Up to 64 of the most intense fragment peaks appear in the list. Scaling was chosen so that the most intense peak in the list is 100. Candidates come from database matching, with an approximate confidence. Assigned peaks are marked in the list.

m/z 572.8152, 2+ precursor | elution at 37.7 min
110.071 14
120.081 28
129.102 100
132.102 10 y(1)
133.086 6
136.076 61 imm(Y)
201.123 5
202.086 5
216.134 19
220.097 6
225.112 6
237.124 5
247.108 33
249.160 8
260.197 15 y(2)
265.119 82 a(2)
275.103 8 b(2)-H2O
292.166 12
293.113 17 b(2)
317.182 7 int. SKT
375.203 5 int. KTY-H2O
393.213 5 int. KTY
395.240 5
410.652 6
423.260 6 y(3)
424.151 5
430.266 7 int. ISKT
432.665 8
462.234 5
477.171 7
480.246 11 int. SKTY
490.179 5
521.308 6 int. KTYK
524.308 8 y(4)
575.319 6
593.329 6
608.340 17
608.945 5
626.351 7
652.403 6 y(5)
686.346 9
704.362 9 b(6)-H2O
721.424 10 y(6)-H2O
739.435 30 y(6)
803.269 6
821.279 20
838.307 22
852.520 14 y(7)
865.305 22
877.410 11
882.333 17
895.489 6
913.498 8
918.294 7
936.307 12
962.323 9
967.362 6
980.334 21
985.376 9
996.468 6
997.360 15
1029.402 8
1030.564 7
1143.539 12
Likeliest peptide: EYISKTYKI
Probability correct: 99%
Elemental formula: C54H85N11O16; Monoisotopic mass: 1143.6176 Da; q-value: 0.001; Source protein: Nucleolar GTP-binding protein 2 (GNL2, Q13823); Species: Homo sapiens; Observed mass: 1143.616 Da

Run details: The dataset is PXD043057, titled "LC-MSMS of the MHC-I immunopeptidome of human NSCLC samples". Species: Homo sapiens. Experimental condition: material: lung tumor tissue; clinical group: non-small cell lung carcinoma; extract: MHC class I immunoprecipitation (W6/32), eluted peptides. The peptides were analyzed without enzymatic digestion. Instrument of acquisition: orbitrap.